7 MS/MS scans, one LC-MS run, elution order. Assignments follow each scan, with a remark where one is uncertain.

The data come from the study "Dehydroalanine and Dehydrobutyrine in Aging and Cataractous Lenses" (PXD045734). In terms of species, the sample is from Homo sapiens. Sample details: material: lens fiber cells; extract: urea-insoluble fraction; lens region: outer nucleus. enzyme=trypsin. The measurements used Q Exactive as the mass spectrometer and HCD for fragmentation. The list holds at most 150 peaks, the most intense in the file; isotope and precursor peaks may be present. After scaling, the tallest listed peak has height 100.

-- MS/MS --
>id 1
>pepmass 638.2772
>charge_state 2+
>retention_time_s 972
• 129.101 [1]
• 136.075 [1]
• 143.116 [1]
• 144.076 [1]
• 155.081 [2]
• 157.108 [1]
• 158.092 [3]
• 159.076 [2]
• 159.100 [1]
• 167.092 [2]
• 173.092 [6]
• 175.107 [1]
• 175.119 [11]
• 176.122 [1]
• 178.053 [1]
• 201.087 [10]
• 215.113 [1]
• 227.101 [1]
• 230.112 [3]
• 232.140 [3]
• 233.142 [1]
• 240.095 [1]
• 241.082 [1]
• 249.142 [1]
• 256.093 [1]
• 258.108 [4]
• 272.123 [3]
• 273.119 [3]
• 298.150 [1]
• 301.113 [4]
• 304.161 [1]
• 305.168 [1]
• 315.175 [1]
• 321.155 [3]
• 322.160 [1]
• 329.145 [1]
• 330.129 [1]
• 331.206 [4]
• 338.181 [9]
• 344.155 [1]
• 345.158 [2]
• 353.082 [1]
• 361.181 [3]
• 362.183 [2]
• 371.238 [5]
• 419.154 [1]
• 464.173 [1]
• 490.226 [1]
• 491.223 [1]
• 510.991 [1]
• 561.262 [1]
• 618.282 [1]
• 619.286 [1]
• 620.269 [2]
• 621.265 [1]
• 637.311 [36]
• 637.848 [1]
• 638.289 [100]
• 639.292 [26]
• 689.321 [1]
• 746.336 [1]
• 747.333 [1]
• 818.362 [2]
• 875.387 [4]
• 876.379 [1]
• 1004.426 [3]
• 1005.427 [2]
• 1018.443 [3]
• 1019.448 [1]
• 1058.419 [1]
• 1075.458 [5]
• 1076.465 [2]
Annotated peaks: 175.119: y1, 361.181: y2, 490.226: y3, 561.262: y4, 618.282: y5, 1004.426: y9, 1075.458: y10, 201.087: b2, 272.123: b3, 157.108: y1-18, 158.092: y1-17, 344.155: y2-17, 173.092: a2, 240.095: int(GAE-18), 258.108: int(GAE), 176.122: y1 iso1, 619.286: y5 iso1, 1005.427: y9 iso1, 1076.465: y10 iso1
Match: AEASSDPGAEE(cam)R
Posterior probability: 55%
Other possibilities: AEASSDPGAE(cam)ER (confidence 15%)

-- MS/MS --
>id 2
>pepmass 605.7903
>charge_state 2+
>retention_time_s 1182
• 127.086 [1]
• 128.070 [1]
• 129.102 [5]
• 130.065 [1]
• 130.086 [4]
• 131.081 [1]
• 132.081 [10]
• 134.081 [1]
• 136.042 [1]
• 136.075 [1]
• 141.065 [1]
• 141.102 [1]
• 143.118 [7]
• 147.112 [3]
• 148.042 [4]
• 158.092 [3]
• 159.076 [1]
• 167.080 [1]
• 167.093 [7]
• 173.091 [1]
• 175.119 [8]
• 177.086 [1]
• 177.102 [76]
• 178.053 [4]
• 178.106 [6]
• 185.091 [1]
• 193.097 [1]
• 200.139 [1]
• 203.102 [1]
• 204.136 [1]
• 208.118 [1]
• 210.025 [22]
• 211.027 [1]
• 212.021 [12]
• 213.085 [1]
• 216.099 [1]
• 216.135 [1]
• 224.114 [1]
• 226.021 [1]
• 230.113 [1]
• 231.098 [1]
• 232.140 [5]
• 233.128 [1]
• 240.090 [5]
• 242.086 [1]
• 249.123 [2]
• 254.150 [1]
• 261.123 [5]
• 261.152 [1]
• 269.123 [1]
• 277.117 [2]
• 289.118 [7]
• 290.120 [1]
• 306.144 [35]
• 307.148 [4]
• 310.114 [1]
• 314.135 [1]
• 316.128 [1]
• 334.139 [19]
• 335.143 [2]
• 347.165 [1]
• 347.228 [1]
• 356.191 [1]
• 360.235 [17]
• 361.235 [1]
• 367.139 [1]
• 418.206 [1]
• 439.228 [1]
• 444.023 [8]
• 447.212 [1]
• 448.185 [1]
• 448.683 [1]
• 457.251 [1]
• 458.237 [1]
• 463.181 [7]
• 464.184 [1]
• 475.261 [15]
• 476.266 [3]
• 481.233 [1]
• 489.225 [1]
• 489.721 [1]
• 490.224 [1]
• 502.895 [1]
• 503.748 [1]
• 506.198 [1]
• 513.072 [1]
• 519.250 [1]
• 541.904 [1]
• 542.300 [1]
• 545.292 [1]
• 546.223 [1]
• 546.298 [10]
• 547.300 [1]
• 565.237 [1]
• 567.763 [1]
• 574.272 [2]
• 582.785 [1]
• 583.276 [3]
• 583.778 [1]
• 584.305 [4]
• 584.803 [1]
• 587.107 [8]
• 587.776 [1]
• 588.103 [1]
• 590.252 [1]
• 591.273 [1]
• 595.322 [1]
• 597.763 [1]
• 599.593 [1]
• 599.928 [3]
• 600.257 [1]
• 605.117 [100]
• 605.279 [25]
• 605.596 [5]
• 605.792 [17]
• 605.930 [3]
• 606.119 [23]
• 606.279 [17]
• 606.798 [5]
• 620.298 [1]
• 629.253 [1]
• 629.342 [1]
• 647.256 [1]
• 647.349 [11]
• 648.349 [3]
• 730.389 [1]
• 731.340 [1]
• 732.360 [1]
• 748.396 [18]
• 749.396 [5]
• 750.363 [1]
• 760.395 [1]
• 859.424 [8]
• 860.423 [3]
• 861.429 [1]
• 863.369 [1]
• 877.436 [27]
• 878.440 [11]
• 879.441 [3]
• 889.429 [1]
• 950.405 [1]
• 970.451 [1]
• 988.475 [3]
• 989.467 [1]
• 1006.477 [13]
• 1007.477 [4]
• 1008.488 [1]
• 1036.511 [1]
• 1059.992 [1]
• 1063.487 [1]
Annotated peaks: nothing assigned
Match: unknown

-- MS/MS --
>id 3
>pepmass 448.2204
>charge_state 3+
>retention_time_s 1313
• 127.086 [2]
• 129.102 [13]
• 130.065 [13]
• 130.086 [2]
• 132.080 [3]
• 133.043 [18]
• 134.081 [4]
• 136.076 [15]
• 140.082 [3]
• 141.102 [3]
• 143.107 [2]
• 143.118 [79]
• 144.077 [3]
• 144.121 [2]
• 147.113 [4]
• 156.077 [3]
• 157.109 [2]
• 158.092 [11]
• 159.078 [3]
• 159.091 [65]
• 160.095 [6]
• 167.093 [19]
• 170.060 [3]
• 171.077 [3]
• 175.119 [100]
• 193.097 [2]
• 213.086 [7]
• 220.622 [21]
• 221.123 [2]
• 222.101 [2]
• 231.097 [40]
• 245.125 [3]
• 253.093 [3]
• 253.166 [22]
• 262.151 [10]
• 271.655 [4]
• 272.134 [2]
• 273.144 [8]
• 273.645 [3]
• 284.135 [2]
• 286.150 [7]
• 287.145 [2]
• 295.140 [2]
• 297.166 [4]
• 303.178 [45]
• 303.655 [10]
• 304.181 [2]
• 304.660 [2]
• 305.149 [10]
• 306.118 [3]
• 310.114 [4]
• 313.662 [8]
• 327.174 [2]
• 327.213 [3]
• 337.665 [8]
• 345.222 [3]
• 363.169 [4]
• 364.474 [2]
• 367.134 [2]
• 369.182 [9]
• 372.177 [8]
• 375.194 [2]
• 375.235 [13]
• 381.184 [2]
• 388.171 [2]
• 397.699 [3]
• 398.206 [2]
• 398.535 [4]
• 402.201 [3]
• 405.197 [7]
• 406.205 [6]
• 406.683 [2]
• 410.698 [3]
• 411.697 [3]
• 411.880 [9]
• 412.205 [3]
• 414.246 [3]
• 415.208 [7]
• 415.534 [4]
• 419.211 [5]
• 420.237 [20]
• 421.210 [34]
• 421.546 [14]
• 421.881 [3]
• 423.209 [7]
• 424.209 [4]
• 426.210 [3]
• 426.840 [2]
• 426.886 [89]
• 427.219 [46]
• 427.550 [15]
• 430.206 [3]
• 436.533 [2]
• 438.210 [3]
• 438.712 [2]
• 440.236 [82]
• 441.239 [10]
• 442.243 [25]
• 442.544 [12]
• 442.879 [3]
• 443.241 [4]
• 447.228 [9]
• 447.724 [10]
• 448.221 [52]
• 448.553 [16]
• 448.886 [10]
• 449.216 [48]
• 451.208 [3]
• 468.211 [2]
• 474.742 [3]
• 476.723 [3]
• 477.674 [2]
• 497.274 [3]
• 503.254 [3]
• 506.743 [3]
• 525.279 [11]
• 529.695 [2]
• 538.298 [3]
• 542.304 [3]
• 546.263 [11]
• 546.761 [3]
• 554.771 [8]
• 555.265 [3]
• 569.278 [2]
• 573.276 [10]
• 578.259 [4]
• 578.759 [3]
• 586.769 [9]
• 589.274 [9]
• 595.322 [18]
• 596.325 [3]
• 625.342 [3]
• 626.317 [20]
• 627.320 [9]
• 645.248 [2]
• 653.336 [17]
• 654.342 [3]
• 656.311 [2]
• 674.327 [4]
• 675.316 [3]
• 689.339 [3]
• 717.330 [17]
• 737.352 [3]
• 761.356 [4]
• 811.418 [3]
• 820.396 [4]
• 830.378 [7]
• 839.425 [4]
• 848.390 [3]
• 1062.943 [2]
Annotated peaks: 175.119: y1, 303.178: y2, 440.236: y3, 220.622: y3(2+), 626.317: y4, 313.662: y4(2+), 451.208: y6(2+), 586.769: y8(2+), 327.213: b2, 442.243: b3, 589.274: b4, 295.140: b4(2+), 717.330: b5, 157.109: y1-18, 158.092: y1-17, 286.150: y2-17, 423.209: y3-17, 305.149: y4-17(2+), 737.352: y5-17, 369.182: y5-17(2+), 419.211: y6-64(2+), 554.771: y8-64(2+), 578.259: y8-17(2+), 525.279: b4-64, 653.336: b5-64, 143.118: a1, 414.246: a3, 689.339: a5, 426.886: precursor-64(3+), 442.544: precursor-17(3+), 448.221: precursor(3+), 272.134: int(RD), 159.091: immonium W, 144.121: a1 iso1, 160.095: immonium W iso1, 221.123: y3(2+) iso1, 304.181: y2 iso1, 424.209: y3-17 iso1, 427.219: precursor-64(3+) iso1, 427.550: precursor-64(3+) iso2, 441.239: y3 iso1, 442.879: precursor-17(3+) iso1, 448.553: precursor(3+) iso1, 448.886: precursor(3+) iso2, 578.759: y8-17(2+) iso1, 627.320: y4 iso1, 654.342: b5-64 iso1
Match: (cam)-IRDM(ox)QWHQR
Posterior probability: 80%

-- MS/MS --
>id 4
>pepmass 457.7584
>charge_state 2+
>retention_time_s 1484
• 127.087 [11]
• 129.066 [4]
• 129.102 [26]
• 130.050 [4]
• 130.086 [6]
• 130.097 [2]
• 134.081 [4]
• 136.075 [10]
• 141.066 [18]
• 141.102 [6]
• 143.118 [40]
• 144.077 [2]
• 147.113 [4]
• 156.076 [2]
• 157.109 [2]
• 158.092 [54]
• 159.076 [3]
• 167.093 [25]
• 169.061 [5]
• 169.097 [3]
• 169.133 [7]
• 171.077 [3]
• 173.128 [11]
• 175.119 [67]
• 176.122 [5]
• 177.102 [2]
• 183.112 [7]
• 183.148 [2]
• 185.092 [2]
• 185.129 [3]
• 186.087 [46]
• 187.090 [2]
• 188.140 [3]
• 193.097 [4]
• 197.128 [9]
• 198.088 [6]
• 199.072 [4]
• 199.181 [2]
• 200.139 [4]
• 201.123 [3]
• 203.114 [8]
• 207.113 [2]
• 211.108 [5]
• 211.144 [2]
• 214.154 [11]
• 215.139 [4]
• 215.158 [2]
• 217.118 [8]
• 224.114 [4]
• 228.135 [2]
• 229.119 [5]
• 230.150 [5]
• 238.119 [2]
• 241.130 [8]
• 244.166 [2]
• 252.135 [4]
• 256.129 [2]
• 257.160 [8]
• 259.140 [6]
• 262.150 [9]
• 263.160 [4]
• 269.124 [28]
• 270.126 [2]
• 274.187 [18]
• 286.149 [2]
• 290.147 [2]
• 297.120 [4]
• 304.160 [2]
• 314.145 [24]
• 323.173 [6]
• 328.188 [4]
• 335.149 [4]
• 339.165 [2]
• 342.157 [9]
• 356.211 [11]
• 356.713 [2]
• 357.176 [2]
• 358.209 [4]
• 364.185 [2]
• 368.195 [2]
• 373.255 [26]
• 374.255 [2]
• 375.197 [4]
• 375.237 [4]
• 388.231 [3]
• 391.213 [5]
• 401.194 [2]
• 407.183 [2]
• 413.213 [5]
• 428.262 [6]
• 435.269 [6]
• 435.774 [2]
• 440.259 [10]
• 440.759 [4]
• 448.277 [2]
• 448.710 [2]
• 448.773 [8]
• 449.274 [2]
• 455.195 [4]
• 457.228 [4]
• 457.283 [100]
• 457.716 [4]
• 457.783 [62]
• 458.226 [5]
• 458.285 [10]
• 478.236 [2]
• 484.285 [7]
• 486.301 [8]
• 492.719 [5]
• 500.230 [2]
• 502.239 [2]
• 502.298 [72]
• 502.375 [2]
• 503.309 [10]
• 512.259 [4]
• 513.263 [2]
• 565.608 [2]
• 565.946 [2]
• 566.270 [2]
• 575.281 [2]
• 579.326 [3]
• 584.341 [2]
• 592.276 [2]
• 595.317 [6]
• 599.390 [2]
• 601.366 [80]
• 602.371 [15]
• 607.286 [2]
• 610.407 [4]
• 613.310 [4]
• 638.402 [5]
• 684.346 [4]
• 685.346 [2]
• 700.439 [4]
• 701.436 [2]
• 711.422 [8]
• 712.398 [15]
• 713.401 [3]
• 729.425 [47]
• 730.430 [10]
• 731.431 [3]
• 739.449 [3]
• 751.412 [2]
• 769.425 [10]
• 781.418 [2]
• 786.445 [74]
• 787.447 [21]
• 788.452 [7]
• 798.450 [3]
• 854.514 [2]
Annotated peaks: 175.119: y1, 274.187: y2, 373.255: y3, 502.298: y4, 601.366: y5, 729.425: y6, 786.445: y7, 129.066: b1, 186.087: b2, 314.145: b3, 413.213: b4, 157.109: y1-18, 257.160: y2-17, 484.285: y4-18, 584.341: y5-17, 712.398: y6-17, 356.211: y6-18(2+), 769.425: y7-17, 297.120: b3-17, 158.092: a2, 286.149: a3, 200.139: int(QV-28), 201.123: int(VE-28), 211.108: int(VE-18), 228.135: int(QV), 229.119: int(VE), 328.188: int(VEV), 339.165: int(QVE-18), 357.176: int(QVE), 176.122: y1 iso1, 187.090: b2 iso1, 356.713: y6-18(2+) iso1, 374.255: y3 iso1, 602.371: y5 iso1, 713.401: y6-17 iso1, 730.430: y6 iso1, 731.431: y6 iso2, 787.447: y7 iso1, 788.452: y7 iso2
Match: (cam)-AGQVEVVR
Posterior probability: 90%
Stretches of unproven order: none

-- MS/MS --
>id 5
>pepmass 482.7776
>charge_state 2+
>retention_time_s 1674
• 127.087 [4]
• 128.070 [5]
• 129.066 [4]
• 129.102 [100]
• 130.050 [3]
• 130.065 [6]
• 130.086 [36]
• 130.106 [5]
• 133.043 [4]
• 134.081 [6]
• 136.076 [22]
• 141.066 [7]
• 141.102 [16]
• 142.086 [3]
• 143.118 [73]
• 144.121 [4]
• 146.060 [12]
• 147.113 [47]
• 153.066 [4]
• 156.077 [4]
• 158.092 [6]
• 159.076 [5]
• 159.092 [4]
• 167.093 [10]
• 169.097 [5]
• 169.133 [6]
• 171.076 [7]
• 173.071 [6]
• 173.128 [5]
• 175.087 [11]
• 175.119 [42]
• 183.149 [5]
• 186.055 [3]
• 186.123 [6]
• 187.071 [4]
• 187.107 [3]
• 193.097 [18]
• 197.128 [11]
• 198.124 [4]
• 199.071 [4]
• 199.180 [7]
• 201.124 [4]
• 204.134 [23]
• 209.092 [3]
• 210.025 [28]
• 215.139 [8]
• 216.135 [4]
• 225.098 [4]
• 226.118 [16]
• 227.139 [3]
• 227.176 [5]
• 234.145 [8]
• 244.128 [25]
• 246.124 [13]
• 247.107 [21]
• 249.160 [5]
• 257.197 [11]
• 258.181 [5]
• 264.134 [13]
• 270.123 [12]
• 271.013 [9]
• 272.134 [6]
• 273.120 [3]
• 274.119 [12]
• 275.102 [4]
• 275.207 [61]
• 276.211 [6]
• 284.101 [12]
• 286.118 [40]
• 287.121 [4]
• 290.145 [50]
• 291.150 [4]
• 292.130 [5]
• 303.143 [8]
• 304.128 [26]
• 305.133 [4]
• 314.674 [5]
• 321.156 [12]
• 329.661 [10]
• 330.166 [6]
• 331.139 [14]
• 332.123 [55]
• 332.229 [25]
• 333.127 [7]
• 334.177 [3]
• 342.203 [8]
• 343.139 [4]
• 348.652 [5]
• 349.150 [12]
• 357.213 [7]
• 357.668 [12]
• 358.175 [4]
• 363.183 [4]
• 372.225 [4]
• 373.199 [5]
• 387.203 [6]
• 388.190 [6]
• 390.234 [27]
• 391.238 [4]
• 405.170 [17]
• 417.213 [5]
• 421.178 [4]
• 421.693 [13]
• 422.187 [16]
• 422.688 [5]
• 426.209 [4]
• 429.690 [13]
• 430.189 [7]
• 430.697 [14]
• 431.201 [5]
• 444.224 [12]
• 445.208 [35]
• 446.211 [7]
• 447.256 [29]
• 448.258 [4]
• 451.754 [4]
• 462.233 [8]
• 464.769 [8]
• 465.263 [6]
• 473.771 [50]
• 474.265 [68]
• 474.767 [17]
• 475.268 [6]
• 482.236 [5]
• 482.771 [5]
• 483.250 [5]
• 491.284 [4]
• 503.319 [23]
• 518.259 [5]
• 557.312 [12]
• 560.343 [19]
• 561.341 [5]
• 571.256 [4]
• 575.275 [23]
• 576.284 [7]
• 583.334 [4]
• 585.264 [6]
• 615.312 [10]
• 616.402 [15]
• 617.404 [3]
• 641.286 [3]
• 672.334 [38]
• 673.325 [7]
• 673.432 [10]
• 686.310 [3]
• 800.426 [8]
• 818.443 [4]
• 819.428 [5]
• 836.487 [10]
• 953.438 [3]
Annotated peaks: nothing assigned
Match: no confident match

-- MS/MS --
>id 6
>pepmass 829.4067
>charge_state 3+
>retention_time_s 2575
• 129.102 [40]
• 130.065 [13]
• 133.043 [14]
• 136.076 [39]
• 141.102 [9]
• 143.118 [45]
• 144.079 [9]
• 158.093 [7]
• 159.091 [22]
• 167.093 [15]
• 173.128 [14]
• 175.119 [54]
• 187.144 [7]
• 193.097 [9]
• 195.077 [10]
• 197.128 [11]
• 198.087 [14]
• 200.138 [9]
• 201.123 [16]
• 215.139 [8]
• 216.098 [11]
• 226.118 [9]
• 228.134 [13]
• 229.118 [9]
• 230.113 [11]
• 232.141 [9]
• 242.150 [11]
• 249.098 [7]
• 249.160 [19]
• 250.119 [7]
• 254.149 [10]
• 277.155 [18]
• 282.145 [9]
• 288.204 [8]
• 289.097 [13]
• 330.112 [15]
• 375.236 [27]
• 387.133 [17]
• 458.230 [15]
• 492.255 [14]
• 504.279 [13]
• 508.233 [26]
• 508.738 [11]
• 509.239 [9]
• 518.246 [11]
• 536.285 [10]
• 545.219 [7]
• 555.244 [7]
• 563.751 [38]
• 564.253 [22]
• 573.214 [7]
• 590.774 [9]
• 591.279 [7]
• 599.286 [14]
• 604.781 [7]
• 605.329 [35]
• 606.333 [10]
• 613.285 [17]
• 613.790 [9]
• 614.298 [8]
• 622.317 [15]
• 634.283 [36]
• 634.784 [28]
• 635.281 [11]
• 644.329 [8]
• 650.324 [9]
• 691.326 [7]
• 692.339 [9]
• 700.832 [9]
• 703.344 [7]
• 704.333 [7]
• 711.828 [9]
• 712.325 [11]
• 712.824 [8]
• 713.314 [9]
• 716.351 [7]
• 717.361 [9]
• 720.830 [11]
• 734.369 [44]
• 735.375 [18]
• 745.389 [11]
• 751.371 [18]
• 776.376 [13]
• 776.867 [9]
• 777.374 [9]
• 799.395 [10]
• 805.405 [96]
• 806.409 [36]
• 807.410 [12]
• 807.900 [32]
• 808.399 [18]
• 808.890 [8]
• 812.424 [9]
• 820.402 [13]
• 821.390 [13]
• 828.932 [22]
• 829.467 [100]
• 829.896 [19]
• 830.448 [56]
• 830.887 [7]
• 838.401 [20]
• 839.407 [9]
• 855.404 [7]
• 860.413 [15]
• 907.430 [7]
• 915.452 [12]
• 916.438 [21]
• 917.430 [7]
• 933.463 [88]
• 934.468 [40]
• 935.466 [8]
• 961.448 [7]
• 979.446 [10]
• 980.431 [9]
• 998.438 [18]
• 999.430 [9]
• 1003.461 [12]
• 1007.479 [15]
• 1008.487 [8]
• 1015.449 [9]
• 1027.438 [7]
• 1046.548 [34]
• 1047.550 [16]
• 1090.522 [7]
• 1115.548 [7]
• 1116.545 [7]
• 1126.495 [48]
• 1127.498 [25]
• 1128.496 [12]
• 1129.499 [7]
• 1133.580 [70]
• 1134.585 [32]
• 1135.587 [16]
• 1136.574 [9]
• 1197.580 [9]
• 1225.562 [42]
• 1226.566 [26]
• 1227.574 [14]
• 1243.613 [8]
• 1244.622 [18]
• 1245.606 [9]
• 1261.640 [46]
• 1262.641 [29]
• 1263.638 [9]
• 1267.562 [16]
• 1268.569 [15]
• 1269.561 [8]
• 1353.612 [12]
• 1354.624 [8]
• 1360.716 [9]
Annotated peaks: 175.119: y1, 288.204: y2, 375.236: y3, 504.279: y4, 605.329: y5, 734.369: y6, 805.405: y7, 933.463: y8, 1046.548: y9, 1133.580: y10, 1261.640: y11, 1360.716: y12, 229.118: b2, 536.285: b4, 650.324: b5, 751.371: b6, 838.401: b7, 998.438: b8, 1126.495: b9, 563.751: b9(2+), 1225.562: b10, 613.285: b10(2+), 1353.612: b11, 720.830: b12(2+), 158.093: y1-17, 716.351: y6-18, 915.452: y8-18, 916.438: y8-17, 458.230: y8-18(2+), 1116.545: y10-17, 1244.622: y11-17, 622.317: y11-18(2+), 820.402: b7-18, 980.431: b8-18, 711.828: b12-18(2+), 201.123: a2, 198.087: int(NT-18), 200.138: int(QV-28), 216.098: int(NT), 228.134: int(QV), 242.150: int(LQ), 289.097: int(C(cam)Q), 133.043: immonium C(cam), 564.253: b9(2+) iso1, 606.333: y5 iso1, 613.790: b10(2+) iso1, 712.325: b12-18(2+) iso1, 712.824: b12-18(2+) iso2, 735.375: y6 iso1, 806.409: y7 iso1, 807.410: y7 iso2, 839.407: b7 iso1, 934.468: y8 iso1, 935.466: y8 iso2, 1047.550: y9 iso1, 1127.498: b9 iso1, 1128.496: b9 iso2, 1129.499: b9 iso3, 1134.585: y10 iso1, 1135.587: y10 iso2, 1226.566: b10 iso1, 1227.574: b10 iso2, 1262.641: y11 iso1, 1263.638: y11 iso2, 1354.624: b11 iso1
Match: VELH(cam)NTSC(cam)QVQSLQAETESLR
Posterior probability: 70%

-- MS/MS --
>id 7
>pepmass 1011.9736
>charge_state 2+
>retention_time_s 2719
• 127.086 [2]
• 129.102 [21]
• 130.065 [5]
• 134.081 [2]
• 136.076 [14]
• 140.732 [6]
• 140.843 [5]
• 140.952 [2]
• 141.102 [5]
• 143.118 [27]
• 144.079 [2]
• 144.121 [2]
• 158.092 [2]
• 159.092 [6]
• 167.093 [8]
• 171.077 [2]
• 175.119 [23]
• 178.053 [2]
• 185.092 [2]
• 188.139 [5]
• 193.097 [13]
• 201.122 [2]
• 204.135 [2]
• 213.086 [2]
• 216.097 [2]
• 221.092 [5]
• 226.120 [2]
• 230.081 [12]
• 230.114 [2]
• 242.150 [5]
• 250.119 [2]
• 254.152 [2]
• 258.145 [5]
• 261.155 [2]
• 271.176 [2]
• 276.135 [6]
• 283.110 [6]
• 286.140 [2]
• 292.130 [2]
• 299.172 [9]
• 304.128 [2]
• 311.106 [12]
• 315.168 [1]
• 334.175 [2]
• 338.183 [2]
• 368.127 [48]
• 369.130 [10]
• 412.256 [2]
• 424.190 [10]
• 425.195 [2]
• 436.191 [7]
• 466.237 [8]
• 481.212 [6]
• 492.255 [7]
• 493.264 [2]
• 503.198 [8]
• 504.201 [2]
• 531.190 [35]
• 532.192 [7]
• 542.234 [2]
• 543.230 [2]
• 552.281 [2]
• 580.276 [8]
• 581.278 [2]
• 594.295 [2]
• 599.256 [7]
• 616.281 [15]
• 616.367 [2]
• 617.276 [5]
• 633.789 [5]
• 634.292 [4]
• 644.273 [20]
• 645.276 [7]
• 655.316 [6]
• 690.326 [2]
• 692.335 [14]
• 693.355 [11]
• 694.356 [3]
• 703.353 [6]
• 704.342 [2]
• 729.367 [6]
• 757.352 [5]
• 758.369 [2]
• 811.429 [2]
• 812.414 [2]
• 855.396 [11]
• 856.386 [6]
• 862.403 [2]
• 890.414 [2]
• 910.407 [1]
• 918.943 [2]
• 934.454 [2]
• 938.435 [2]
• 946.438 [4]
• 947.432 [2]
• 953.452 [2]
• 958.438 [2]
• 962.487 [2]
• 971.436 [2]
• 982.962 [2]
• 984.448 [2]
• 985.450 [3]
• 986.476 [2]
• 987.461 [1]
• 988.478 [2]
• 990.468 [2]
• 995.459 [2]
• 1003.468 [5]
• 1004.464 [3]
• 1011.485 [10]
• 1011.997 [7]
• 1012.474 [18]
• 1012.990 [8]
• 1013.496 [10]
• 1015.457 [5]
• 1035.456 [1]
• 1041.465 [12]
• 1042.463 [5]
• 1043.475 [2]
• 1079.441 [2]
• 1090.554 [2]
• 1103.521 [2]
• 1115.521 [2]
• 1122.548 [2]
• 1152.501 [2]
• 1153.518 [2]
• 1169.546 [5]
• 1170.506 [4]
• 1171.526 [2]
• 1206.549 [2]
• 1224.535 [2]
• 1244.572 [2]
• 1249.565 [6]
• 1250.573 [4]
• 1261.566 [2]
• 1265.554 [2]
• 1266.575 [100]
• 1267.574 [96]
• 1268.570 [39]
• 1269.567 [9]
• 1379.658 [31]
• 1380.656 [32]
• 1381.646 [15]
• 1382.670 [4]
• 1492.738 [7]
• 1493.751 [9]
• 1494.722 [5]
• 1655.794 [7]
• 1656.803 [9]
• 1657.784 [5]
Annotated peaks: 175.119: y1, 466.237: y3, 692.335: y5, 855.396: y6, 984.448: y7, 1041.465: y8, 1266.575: y10, 633.789: y10(2+), 1379.658: y11, 690.326: y11(2+), 1492.738: y12, 1655.794: y13, 221.092: b2, 368.127: b3, 531.190: b4, 644.273: b5, 757.352: b6, 158.092: y1-17, 1152.501: y9-17, 304.128: b3-64, 580.276: b5-64, 693.355: b6-64, 193.097: a2, 503.198: a4, 616.281: a5, 729.367: a6, 226.120: int(PQ), 283.110: int(YM(ox)-28), 292.130: int(YQ), 311.106: int(YM(ox)), 424.190: int(M(ox)YI), 136.076: immonium Y, 369.130: b3 iso1, 425.195: int(M(ox)YI) iso1, 504.201: a4 iso1, 532.192: b4 iso1, 581.278: b5-64 iso1, 634.292: y10(2+) iso1, 645.276: b5 iso1, 694.356: b6-64 iso1, 1042.463: y8 iso1, 1043.475: y8 iso2, 1267.574: y10 iso1, 1268.570: y10 iso2, 1269.567: y10 iso3, 1380.656: y11 iso1, 1493.751: y12 iso1, 1656.803: y13 iso1
Match: GYM(ox)YILPQGEYPEYQR
Posterior probability: 99%
Stretches of unproven order: G1-Y2, P7-Q8, P12-E13, Y14-Q15